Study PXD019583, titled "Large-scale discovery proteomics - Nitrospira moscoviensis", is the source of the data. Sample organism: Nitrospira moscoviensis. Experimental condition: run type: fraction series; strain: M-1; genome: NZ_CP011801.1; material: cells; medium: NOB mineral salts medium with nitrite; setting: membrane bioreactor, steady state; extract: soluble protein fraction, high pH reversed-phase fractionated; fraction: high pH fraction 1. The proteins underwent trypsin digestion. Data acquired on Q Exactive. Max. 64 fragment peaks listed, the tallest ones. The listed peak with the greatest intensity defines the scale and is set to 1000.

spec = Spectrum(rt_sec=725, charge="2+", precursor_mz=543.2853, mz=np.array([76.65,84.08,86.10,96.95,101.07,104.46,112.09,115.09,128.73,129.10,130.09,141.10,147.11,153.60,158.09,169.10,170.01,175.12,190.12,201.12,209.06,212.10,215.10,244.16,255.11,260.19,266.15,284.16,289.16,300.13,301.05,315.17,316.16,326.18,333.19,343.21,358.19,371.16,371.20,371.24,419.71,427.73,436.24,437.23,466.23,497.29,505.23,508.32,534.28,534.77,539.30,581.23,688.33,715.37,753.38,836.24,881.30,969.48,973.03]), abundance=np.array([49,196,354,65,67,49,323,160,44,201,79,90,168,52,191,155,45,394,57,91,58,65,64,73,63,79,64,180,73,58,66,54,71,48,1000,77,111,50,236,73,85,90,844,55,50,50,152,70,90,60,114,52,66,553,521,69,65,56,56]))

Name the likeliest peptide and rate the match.
VDRPLGDTGR
Conf.: 0.99

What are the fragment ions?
{"175.12": "y1", "333.19": "y3", "505.23": "y5", "715.37": "y7", "358.19": "y7++", "436.24": "y8++", "215.10": "b2", "371.20": "b3", "753.38": "b7", "158.09": "y1-NH3", "316.16": "y3-NH3", "969.48": "y9-NH3", "343.21": "a3", "534.28": "prec-H2O++", "534.77": "prec-NH3++", "86.10": "Imm-L/I", "112.09": "Imm-R-NH3"}

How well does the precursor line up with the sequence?
Calculation gives m/z 543.2885, hence an error of -6.0 ppm.